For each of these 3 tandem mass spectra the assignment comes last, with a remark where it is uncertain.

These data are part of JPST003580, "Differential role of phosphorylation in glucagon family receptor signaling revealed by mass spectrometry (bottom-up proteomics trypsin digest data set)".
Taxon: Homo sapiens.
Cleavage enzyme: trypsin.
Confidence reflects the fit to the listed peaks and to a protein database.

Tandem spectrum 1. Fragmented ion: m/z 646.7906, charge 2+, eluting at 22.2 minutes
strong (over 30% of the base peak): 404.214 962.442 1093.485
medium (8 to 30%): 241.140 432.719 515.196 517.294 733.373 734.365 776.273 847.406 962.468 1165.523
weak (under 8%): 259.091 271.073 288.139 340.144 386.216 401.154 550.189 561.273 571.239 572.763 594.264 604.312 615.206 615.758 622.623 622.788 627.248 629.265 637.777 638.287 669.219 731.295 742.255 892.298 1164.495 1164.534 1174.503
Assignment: [Carbamidomethyl]-AAMDNSEIAGEK
Conf.: good, 85%
Other possibilities: other - speculative, 15%
Stretches of unproven order: S6-E7, A9-K12
Ions assigned: 404.214: y4; 517.294: y5; 637.777: precursor-H2O++; 638.287: precursor-NH3++; 733.373: y7; 776.273: b7; 847.406: y8; 962.442: y9; 1093.485: y10; 1164.534: y11

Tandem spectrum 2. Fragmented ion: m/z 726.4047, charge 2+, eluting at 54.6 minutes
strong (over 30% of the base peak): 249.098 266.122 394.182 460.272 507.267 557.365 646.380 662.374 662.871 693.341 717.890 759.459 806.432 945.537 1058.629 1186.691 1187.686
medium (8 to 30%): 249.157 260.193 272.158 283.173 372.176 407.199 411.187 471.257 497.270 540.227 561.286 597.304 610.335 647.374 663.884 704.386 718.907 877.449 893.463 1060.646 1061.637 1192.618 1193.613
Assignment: [Carbamidomethyl]-AHQLWLSVEALK
Conf.: good, 85%
Other possibilities: other - speculative, 15%
Stretches of unproven order: L11-K12
Ions assigned: 260.193: y2; 266.122: b2; 394.182: b3; 460.272: y4; 507.267: b4; 561.286: b9++; 646.380: y6; 662.374: y11++; 662.871: y11++ iso1; 693.341: b5; 717.890: precursor-NH3++; 759.459: y7; 806.432: b6; 893.463: b7; 945.537: y8; 1058.629: y9; 1186.691: y10; 1187.686: y10 iso1; 1192.618: b10; 1193.613: b10 iso1

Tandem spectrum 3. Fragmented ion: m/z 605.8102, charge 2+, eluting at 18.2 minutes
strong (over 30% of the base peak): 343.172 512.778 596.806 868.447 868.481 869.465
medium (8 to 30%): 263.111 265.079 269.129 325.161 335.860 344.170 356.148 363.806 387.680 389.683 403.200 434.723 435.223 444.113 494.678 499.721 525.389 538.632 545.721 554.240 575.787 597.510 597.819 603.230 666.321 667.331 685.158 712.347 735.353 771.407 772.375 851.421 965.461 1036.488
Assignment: [Carbamidomethyl]-ERPPEEVAAR
Conf.: fair, 65%
Other possibilities: E[Carbamidomethyl]RPPEEVAAR - speculative, 20%; other - speculative, 15%
Ions assigned (first sequence): 325.161: b2-H2O; 343.172: b2; 434.723: y8++; 512.778: y9++; 596.806: precursor-H2O++; 666.321: b5; 771.407: y7; 851.421: y8-NH3; 868.447: y8; 965.461: b8; 1036.488: b9